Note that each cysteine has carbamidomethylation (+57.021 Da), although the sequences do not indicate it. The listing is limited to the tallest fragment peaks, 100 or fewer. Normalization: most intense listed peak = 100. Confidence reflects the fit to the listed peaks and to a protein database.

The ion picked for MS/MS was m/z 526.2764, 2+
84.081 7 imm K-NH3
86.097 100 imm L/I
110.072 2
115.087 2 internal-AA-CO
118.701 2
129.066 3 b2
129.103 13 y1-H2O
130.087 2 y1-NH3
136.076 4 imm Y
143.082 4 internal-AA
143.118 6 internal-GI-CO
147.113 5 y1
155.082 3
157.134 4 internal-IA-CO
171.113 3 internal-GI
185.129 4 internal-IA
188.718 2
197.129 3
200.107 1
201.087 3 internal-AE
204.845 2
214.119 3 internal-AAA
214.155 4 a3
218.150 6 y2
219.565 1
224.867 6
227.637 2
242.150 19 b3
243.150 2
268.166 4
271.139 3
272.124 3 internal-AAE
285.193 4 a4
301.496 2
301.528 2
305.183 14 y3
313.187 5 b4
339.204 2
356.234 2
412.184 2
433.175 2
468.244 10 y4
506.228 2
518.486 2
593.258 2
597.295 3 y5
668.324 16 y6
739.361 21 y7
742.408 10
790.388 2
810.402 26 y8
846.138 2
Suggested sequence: AGIAAAEYSAK 99%
Formula: C46H74N12O16; Intensity explained: 82%; From protein: Succinate dehydrogenase flavoprotein subunit (sdhA, A0ABY6ICP4); Observed mass: 1050.538 Da

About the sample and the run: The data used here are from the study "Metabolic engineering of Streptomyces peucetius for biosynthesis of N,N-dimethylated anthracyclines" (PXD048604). Sample organism: Streptomyces peucetius subsp. caesius. Proteins were proteolysed with trypsin. The instrument in this experiment was Q Exactive HF; ions were fragmented by HCD.